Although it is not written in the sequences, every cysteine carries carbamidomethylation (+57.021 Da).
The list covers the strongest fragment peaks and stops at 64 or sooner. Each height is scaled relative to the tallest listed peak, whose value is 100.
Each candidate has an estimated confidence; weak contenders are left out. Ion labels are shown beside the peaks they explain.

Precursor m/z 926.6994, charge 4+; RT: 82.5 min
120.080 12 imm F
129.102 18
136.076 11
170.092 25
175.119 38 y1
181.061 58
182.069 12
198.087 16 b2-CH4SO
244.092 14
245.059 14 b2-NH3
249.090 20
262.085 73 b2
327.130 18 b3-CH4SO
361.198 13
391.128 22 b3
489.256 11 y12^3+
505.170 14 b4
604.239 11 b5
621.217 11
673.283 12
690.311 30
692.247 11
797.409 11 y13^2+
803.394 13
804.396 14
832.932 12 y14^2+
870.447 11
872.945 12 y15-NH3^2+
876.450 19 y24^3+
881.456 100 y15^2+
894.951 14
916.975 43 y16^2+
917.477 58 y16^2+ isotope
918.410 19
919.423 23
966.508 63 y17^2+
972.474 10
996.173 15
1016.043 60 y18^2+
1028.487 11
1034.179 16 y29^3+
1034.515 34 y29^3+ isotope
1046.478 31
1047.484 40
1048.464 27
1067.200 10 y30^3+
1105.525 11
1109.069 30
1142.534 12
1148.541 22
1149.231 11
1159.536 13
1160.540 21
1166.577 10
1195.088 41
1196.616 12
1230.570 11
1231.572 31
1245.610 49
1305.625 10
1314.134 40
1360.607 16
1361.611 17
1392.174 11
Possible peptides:
* NM(+15.99)ENVDAMGVHTGDSVVVAPAQTLSNAEFQMLRR | probable, 90%
PTMs: oxidation on M2
Elemental formula: C154H251N47O53S3
Calculated monoisotopic mass: 3702.7552 Da
Protein: Carbamoyl-phosphate synthase [ammonia], mitochondrial (CPS1, P31327)
Protein positions: 649-682
Neutral mass: 3702.768 Da
Order taken from the database: N1-M2, D6-V10, H11-V16, T23-R33

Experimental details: Organism(s): Homo sapiens. The sample: clinical group: histologically normal; time: fetal; material: liver; extract: basic reversed-phase peptide fractionation; method: basic reversed-phase fractionation, LTQ Orbitrap Elite; fraction: 31. The data were collected using HCD fragmentation.